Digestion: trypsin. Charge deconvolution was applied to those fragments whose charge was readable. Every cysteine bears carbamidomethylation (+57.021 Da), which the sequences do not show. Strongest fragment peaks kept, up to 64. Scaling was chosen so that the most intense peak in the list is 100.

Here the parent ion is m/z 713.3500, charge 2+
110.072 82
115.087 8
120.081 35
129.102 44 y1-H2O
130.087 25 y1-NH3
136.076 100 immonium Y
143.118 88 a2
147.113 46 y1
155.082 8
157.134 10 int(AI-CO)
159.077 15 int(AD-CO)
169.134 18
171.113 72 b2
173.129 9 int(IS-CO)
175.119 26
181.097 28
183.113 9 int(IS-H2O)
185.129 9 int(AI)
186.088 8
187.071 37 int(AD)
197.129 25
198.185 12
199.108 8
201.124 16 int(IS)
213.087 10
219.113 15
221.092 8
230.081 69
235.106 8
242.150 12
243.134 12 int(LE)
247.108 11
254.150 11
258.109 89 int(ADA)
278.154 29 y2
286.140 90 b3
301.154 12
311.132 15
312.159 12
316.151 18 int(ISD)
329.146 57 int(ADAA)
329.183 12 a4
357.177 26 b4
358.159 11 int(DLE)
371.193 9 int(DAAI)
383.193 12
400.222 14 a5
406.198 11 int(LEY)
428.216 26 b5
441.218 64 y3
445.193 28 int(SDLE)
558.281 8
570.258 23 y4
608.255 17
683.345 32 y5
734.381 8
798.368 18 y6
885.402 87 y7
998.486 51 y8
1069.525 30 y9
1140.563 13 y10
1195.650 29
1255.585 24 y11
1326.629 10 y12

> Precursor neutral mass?
The expression (m/z − 1.00728) × 2 evaluates to 1424.685 Da.

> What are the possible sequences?
VADAAISDLEYMK
P(correct): 99%
Could also be: n/a

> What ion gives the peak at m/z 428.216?
m/z 428.216 is identified as b5, representing the first 5 residues (VADAA), charge 1+.

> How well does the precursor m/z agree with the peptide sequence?
Error -0.2 ppm vs. calculated m/z 713.3501.

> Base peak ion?
m/z 136.076 is due to immonium Y, that is, the immonium ion of tyrosine.

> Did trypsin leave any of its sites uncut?
Zero.